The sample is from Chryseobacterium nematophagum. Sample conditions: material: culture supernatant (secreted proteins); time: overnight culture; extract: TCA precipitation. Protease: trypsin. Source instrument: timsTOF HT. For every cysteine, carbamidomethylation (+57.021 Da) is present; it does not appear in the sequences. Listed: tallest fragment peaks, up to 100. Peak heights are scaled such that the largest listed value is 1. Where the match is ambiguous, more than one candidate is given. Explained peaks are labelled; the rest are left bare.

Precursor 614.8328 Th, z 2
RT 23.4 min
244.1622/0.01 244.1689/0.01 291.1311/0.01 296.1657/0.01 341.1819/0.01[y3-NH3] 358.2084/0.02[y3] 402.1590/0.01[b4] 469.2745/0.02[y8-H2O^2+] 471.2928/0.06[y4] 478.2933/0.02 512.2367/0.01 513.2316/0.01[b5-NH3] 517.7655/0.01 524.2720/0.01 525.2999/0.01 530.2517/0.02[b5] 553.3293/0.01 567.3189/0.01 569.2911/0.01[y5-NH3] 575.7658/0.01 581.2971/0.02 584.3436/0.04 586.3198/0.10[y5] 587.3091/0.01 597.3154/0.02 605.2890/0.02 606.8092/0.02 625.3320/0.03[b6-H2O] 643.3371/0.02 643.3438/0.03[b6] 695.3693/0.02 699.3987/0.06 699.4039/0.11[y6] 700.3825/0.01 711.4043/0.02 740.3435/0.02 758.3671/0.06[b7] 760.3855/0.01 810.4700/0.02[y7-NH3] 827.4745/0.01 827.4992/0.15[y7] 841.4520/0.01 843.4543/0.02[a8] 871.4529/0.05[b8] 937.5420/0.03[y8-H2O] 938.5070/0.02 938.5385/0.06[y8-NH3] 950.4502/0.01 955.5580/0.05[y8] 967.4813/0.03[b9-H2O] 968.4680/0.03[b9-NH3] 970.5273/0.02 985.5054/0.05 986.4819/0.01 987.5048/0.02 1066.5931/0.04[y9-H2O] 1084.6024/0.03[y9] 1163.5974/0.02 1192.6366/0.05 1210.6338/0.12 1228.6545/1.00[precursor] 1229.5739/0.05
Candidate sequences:
- GSEQKLDLNPK - confident, 99%
Elemental formula: C52H89N15O19; Theoretical neutral mass: 1227.6459 Da; Precursor error: +4.2 ppm; Share of listed intensity explained: 70%; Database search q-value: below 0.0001; Protein's organism: Chryseobacterium nematophagum; Neutral mass: 1227.651 Da; Residues whose order the peaks leave open: G1-S2, N9-K11